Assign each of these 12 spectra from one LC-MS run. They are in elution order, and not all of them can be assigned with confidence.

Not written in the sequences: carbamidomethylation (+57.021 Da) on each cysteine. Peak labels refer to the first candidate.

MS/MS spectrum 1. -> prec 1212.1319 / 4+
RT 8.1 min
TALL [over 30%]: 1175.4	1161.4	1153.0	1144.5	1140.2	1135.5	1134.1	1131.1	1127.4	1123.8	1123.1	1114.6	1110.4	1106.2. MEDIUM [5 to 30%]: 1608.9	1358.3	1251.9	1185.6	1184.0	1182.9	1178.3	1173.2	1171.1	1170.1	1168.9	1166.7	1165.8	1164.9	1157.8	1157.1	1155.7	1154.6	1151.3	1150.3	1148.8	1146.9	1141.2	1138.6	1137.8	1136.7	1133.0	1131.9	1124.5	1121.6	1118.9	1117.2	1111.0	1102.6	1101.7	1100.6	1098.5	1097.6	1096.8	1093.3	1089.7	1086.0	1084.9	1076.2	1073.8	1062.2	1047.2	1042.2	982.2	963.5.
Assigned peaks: no assignments
Sequences that fit: unknown

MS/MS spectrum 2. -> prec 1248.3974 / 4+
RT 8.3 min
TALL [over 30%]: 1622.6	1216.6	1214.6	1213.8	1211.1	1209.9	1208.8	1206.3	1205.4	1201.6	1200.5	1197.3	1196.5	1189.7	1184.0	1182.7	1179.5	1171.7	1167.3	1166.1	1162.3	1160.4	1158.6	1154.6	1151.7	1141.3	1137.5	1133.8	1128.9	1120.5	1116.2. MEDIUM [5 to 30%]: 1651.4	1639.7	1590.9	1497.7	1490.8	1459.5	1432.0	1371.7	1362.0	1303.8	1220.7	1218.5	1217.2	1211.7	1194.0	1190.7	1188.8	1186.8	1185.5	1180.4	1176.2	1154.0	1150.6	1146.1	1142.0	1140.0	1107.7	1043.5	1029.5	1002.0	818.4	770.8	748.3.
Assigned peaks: no assignments
Sequences that fit: no confident match

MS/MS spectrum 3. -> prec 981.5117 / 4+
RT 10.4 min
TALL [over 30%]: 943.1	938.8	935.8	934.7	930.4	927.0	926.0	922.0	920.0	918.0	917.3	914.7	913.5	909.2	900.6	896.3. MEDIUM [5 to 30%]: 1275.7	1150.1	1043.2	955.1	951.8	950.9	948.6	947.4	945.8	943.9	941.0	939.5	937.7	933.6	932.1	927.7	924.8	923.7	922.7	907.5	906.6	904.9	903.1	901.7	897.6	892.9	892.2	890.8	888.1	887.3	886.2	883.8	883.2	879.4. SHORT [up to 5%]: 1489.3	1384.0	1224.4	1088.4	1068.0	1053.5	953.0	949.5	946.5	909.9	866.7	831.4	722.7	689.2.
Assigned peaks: no assignments
Sequences that fit: none found

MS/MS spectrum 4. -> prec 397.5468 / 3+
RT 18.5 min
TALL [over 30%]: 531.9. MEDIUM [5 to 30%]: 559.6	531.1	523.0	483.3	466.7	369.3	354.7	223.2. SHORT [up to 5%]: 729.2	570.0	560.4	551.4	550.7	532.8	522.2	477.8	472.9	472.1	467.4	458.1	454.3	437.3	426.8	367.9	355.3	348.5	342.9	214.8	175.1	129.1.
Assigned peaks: 223.2 is y3++, 369.3 is y5++, 426.8 is y6++, 437.3 is b4-NH3, 454.3 is b4, 483.3 is y7++, 531.9 is y8++
Sequences that fit:
1) KPLDYENRR, probability 95%
Modified residues: none; Precursor mass error: -1.5 ppm; Protein: Cadherin 10 (Cdh10, F1LR98); Location: 334-342

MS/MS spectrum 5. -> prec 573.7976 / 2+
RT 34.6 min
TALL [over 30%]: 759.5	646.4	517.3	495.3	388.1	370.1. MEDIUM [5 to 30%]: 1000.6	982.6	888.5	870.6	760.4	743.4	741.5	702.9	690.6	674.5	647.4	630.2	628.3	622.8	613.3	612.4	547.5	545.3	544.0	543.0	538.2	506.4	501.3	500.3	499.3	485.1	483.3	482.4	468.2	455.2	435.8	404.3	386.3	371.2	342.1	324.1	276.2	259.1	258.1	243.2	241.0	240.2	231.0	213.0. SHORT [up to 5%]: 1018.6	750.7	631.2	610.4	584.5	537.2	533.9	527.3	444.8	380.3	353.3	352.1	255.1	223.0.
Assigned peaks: 231.0 is a2, 241.0 is b2-H2O, 258.1 is y2-H2O, 259.1 is b2, 276.2 is y2, 370.1 is b3-H2O, 371.2 is b3-H2O M+1, 380.3 is y6++, 386.3 is y3-H2O, 388.1 is b3, 404.3 is y3, 444.8 is y7++, 499.3 is y4-H2O, 500.3 is y4-NH3 or y8-H2O++, 501.3 is b4, 517.3 is y4, 612.4 is b5-H2O, 628.3 is y5-H2O, 630.2 is b5, 631.2 is b5 M+1, 646.4 is y5, 647.4 is y5 M+1, 741.5 is y6-H2O, 743.4 is b6, 759.5 is y6, 760.4 is y6 M+1, 870.6 is y7-H2O, 888.5 is y7, 982.6 is b8-H2O, 1000.6 is b8 or y8-NH3
Sequences that fit:
1) EEELELKEK, probability 50%
2) EEELLEKEK, probability 25%
Two adjacent residues could be the other way round.

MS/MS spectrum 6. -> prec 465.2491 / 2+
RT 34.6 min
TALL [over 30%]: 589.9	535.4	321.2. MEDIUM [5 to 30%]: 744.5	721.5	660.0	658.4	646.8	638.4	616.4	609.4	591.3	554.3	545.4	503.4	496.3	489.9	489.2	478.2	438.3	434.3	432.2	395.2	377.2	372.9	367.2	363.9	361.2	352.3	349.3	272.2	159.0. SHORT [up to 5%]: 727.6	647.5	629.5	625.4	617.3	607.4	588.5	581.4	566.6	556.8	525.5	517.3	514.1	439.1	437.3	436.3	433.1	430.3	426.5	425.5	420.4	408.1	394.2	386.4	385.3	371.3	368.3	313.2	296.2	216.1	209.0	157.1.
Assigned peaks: 296.2 is b3, 321.2 is y3, 361.2 is y7++, 367.2 is a4, 377.2 is b4-H2O, 395.2 is b4, 434.3 is y4, 478.2 is b5-H2O, 496.3 is b5, 517.3 is y5-H2O, 535.4 is y5, 591.3 is b6-H2O, 609.4 is b6, 616.4 is y6-H2O, 721.5 is y7
Sequences that fit:
1) [Gln->pyro-Glu]-QPSVTISSK, probability 60%

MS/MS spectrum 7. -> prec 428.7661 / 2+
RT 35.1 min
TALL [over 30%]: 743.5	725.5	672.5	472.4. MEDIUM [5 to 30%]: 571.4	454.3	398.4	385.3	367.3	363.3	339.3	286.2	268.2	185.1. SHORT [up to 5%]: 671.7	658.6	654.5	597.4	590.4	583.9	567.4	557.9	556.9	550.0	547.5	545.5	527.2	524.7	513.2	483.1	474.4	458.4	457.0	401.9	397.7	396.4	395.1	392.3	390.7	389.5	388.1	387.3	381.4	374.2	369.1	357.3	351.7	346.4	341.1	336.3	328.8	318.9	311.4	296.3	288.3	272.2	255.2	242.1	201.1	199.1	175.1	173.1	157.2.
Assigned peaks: 157.2 is y1-H2O, 173.1 is a2, 272.2 is y2, 286.2 is a3, 328.8 is y6++, 357.3 is a4, 367.3 is b4-H2O or y3-H2O, 385.3 is y3 or b4, 472.4 is y4, 567.4 is b6-H2O, 654.5 is a7
Sequences that fit:
1) VTIASLPR, probability 55%

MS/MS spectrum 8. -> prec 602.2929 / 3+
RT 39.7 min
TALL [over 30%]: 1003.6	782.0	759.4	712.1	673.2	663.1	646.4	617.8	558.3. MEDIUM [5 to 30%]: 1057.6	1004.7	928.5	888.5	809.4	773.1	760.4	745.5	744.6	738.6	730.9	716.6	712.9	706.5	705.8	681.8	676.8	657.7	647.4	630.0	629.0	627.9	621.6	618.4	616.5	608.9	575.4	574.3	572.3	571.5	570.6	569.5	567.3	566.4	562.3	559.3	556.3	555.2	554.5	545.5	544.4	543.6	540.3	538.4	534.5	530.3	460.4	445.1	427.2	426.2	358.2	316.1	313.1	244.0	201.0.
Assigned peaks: 201.0 is b2, 460.4 is b4, 673.2 is y11++, 745.5 is y6, 1003.6 is y8, 1004.7 is y8 M+1
Sequences that fit:
1) EAMKQTIEEDKEPEK, probability 50%

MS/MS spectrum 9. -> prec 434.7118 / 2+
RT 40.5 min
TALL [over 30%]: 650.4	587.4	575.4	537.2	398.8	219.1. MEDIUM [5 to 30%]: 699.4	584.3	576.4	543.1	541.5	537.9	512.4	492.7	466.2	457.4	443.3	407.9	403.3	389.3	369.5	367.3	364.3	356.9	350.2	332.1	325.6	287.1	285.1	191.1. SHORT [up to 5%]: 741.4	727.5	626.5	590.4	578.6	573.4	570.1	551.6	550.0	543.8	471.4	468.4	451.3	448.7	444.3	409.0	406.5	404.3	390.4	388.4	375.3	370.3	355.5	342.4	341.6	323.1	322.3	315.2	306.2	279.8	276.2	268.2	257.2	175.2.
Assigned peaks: 175.2 is y1, 191.1 is a2, 219.1 is b2, 306.2 is y2, 325.6 is y5++, 332.1 is b3, 403.3 is b4, 404.3 is b4 M+1, 466.2 is y3, 537.2 is y4, 650.4 is y5
Sequences that fit:
1) AFLACMR, probability 90%
Modified residues: only the fixed ones; Precursor mass error: -0.5 ppm

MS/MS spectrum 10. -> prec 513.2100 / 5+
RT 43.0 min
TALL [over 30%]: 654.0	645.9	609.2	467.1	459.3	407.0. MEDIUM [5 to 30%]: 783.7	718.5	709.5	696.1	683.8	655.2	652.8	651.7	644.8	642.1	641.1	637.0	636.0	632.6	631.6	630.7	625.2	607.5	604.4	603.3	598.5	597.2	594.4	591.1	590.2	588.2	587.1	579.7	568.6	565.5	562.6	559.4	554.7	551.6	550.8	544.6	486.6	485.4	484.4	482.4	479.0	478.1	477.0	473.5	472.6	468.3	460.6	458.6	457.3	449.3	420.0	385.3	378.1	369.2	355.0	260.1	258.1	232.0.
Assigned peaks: no assignments
Sequences that fit: unknown

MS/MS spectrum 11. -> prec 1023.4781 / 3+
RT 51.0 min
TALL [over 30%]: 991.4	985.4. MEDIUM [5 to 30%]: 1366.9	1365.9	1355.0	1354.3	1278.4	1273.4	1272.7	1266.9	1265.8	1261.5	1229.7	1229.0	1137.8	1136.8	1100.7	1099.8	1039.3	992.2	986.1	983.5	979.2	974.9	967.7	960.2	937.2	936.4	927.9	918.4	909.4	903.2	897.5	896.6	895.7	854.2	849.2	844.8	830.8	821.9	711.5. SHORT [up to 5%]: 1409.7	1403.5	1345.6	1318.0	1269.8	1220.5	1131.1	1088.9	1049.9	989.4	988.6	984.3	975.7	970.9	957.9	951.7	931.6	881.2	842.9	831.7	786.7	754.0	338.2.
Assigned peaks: no assignments
Sequences that fit: unidentified

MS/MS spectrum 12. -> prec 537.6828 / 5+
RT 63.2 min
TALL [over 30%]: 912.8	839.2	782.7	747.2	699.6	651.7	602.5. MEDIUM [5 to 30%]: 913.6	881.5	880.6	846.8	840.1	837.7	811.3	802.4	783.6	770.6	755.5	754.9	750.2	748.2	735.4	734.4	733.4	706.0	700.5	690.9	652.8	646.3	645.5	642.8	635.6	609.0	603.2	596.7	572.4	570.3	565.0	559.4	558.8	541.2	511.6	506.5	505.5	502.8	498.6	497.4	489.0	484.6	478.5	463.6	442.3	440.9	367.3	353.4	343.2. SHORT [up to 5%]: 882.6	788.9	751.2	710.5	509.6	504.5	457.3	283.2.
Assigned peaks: no assignments
Sequences that fit: no peptide assigned

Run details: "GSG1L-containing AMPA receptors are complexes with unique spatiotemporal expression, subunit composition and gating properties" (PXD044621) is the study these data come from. The sample was prepared from Rattus norvegicus. Sample conditions: material: brain membranes; extract: affinity purified protein complexes, in-gel tryptic digest. The digesting enzyme was trypsin. The measurements were made on LTQ Orbitrap Elite. MS2 resolution: low (0.5 m/z tolerance).